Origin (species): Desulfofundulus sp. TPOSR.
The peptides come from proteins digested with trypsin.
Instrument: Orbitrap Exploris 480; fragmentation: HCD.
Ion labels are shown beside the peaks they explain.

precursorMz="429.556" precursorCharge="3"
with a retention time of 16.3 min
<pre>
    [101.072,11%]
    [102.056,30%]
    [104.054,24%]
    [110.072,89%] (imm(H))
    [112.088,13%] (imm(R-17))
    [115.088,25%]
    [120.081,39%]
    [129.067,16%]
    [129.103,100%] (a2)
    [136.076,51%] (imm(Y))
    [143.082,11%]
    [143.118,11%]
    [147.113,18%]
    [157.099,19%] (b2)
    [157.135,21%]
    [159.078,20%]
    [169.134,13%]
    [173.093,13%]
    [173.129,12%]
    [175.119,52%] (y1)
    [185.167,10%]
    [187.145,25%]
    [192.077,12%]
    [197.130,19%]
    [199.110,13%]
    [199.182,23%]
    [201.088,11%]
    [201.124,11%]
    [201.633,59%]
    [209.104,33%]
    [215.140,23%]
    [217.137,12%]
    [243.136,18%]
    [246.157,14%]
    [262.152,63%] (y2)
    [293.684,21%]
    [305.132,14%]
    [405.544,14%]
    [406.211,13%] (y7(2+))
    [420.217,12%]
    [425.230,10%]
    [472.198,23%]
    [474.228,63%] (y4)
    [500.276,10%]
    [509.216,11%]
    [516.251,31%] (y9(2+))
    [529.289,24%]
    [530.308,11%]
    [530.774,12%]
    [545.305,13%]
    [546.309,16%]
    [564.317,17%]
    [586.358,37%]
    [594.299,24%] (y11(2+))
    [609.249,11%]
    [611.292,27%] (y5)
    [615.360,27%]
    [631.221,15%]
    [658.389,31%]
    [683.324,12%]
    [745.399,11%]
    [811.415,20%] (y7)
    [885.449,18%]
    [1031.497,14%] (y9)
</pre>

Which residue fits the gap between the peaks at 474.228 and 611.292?
The step is 137.064; histidine (H) has residue mass 137.059 and matches it.

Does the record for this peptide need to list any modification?
No.

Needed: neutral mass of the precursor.
1285.646 Da [(m/z − 1.00728) × 3].

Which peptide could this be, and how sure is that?
VGVGYSLHPDSR
Confidence: 99%

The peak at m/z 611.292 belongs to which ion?
m/z 611.292 is identified as y5, representing the last 5 residues (HPDSR), charge 1+.